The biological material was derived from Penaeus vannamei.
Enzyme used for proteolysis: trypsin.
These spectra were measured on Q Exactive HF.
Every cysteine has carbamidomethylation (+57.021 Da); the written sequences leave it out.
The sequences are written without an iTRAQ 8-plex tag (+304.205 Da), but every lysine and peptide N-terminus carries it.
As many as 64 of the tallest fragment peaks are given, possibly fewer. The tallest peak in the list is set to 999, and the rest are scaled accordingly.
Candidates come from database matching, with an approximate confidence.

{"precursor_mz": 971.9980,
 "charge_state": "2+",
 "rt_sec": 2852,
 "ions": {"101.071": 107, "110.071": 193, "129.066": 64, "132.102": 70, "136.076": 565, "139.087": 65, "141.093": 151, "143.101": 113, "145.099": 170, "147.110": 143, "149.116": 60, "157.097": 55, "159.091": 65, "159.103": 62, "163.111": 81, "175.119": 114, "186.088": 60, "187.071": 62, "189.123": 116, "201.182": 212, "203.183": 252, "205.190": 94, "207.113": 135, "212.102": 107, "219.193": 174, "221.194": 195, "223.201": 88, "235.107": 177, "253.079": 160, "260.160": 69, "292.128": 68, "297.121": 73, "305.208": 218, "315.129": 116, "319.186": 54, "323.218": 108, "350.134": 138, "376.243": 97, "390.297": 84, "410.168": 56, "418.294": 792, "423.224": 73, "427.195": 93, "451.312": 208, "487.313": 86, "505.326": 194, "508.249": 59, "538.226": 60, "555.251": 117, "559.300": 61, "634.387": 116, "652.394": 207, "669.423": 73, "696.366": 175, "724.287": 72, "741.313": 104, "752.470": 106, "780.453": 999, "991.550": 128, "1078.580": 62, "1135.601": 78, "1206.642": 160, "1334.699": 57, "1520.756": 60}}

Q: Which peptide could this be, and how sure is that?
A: ISFQPNSGAQGEYAGL, probability 99%

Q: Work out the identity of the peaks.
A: 132.102 y1, 189.123 y2, 260.160 y3, 423.224 y4, 418.294 b1, 505.326 b2, 652.394 b3, 780.453 b4, 991.550 b6, 1078.580 b7, 1135.601 b8, 1206.642 b9, 1334.699 b10, 1520.756 b12, 487.313 b2-H2O, 634.387 b3-H2O, 390.297 a1, 129.066 internal-GA, 186.088 internal-QG, 187.071 internal-GE, 207.113 internal-SF-CO, 212.102 internal-PN, 235.107 internal-SF, 292.128 internal-YAG, 297.121 internal-QGE-H2O, 315.129 internal-QGE, 350.134 internal-GEY, 427.195 internal-QPNS, 555.251 internal-PNSGAQ, 101.071 imm. Q, 136.076 imm. Y

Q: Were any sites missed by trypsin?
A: Zero missed sites.

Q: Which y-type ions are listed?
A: y1, y2, y3 and y4.

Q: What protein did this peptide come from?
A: Glycine cleavage system P protein (C7M84_016558, A0A3R7MMD6), residues 680 to 695.

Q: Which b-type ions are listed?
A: b1, b2, b3, b4, b6, b7, b8, b9, b10 and b12.